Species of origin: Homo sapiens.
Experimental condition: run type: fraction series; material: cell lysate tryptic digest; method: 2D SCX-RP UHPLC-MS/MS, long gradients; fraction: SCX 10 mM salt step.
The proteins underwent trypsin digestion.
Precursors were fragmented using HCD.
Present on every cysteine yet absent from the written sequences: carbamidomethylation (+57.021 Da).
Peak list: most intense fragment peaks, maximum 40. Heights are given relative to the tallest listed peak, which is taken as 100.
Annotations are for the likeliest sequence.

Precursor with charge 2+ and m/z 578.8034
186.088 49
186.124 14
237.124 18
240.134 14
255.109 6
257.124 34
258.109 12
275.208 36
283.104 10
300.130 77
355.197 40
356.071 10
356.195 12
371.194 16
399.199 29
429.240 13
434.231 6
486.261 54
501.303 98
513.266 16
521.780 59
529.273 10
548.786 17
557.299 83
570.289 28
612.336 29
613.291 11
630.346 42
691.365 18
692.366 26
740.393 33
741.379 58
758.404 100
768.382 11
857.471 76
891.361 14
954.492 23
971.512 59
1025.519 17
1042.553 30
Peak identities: y2 (275.208) | y4 (501.303) | y5 (630.346) | y6 (758.404) | y7 (857.471) | y7++ (429.240) | y8 (971.512) | y8++ (486.261) | y9 (1042.553) | y9++ (521.780) | b2 (186.088) | b3 (300.130) | b4 (399.199) | y5-H2O (612.336) | y6-H2O (740.393) | y6-NH3 (741.379) | y6-NH3++ (371.194) | y8-NH3 (954.492) | y9-NH3 (1025.519) | y9-NH3++ (513.266) | b3-NH3 (283.104) | prec-NH3++ (570.289) | internal QE (258.109) | internal PEK (355.197)
Potential peptides:
1. [+43.0058]-AANVQEPEKK (prob. 99%)
Modifications: carbamylation on the N-terminus
Chemical formula: C48H81N15O18
Monoisotopic mass: 1155.5884 Da
Protein: Ribosomal RNA processing protein 1 homolog A (RRP1, P56182)
Residues: 447-456
Species: Homo sapiens
Measured neutral mass: 1155.592 Da
Order not fixed by the main ion series: P7-E8